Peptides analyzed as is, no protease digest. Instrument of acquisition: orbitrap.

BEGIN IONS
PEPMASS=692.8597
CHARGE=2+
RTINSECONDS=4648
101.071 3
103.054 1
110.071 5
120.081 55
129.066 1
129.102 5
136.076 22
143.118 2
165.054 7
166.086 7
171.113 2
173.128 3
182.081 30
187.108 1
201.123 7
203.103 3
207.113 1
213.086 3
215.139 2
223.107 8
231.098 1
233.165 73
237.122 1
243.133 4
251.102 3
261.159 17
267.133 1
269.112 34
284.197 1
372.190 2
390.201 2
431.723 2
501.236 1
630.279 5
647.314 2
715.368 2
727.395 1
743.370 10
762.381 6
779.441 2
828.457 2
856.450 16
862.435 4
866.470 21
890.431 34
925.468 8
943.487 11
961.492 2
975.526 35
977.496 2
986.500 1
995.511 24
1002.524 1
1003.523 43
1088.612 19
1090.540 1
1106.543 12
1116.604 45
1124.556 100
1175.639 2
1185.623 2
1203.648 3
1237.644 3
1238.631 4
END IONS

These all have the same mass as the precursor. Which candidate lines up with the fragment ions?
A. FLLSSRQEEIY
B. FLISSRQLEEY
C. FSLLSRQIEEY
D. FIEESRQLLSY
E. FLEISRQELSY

Candidate D: FIEESRQLLSY.

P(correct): 99%
Peak assignments: imm Q = 101.071 | imm F = 120.081 | imm Y = 136.076 | internal LS-CO = 173.128 | y1 = 182.081 | internal LS = 201.123 | internal IE-CO = 215.139 | a2 = 233.165 | internal IE = 243.133 | y2-H2O = 251.102 | b2 = 261.159 | y2 = 269.112 | b3-H2O = 372.190 | b3 = 390.201 | b4-H2O = 501.236 | b6 = 762.381 | y6 = 779.441 | a7 = 862.435 | y7 = 866.470 | b7 = 890.431 | a8 = 975.526 | y8-H2O = 977.496 | b8-NH3 = 986.500 | y8 = 995.511 | b8 = 1003.523 | a9 = 1088.612 | y9-H2O = 1106.543 | b9 = 1116.604 | y9 = 1124.556 | a10 = 1175.639 | b10-H2O = 1185.623 | b10 = 1203.648 | y10 = 1237.644